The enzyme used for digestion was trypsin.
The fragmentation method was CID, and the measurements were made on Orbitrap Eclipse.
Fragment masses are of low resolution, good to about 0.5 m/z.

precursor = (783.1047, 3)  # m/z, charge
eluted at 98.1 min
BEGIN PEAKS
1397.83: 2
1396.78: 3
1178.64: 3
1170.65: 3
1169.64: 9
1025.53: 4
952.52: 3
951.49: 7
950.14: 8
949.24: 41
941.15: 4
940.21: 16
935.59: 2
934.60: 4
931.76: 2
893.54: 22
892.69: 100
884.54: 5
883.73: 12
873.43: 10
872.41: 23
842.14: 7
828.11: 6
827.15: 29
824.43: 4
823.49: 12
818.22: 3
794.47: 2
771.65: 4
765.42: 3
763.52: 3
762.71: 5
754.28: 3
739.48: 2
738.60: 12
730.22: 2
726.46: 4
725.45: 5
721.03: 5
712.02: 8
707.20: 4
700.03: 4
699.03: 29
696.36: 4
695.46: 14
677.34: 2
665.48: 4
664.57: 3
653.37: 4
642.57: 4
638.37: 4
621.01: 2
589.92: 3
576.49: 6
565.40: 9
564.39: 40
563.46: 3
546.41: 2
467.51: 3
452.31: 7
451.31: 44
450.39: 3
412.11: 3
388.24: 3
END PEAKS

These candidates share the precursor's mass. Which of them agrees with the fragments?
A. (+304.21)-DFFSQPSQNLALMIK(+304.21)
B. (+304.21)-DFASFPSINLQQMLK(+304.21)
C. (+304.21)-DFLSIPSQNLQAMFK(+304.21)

Select B ((+304.21)-DFASFPSINLQQMLK(+304.21)).

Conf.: secure
Matched peaks:
| m/z | ion |
|---|---|
| 451.31 | y1 |
| 452.31 | y1+i |
| 546.41 | y2-H2O |
| 564.39 | y2 |
| 565.40 | y2+i |
| 589.92 | y7²⁺ |
| 638.37 | b3 |
| 695.46 | y3 |
| 696.36 | y3+i |
| 699.03 | b10²⁺ |
| 725.45 | b4 |
| 738.60 | y10²⁺ |
| 823.49 | y4 |
| 824.43 | y4+i |
| 827.15 | b12²⁺ |
| 872.41 | b5 |
| 873.43 | b5+i |
| 883.73 | b13-H2O²⁺ |
| 892.69 | b13²⁺ |
| 940.21 | b14-H2O²⁺ |
| 949.24 | b14²⁺ |
| 1169.64 | b8 |
| 1170.65 | b8+i |
| 1178.64 | y7 |
| 1396.78 | b10 |
| 1397.83 | b10+i |